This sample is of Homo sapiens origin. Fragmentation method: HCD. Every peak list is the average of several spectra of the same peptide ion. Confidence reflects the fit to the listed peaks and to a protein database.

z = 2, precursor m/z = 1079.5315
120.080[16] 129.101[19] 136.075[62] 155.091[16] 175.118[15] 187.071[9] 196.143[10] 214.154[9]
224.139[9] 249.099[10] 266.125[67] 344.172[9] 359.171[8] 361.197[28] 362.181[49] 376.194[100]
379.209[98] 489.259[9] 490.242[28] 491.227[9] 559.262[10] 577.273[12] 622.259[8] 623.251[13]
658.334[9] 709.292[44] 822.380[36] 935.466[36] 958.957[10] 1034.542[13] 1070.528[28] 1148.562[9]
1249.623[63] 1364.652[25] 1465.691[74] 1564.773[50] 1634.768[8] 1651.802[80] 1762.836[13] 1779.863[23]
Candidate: QIHQSVTDTNVILSMDNSR (99%)
Elemental formula: C88H148N28O33S
Bond coverage: 16 of 18
Taxon: Homo sapiens
Annotation: 376.19 -> y3 | 379.21 -> b3 | 1651.80 -> y15 | 1465.69 -> y13 | 266.13 -> int HQ | 1249.62 -> y11 | 1564.77 -> y14 | 362.18 -> b3-NH3 | 709.29 -> y6 | 822.38 -> y7 | 935.47 -> y8 | 361.20 -> b3-H2O | 1070.53 -> p-H2O++ | 490.24 -> b4-NH3 | 1364.65 -> y12 | 1779.86 -> y16 | 175.12 -> y1 | 1762.84 -> y16-NH3 | 1034.54 -> y9 | 577.27 -> b5-NH3 | 958.96 -> y17++ | 1148.56 -> y10 | 491.23 -> y4 | 489.26 -> b4-H2O | 224.14 -> b2-H2O | 214.15 -> a2 | 359.17 -> y3-NH3 | 1634.77 -> y15-NH3 | 622.26 -> y5